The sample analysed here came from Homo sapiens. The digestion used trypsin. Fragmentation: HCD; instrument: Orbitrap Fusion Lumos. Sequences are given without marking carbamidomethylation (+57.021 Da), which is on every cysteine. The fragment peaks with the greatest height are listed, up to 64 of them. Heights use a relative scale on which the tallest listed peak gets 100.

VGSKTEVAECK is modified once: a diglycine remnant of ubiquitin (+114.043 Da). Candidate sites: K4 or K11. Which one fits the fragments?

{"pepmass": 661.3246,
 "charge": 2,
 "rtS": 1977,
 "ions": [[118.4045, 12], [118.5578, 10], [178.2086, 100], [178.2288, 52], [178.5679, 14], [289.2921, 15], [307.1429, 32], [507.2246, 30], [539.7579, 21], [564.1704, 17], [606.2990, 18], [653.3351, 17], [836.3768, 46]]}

Site assignment: K4 (VGSK[+114.0429]TEVAECK). The evidence from y2 at 307.1429, y4 at 507.2246 and y7 at 836.3768 fits K4 and not K11.

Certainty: 0.99
Marked peaks:
y2	307.1429
y4	507.2246
y8^2+	539.7579
y5	606.2990
y7	836.3768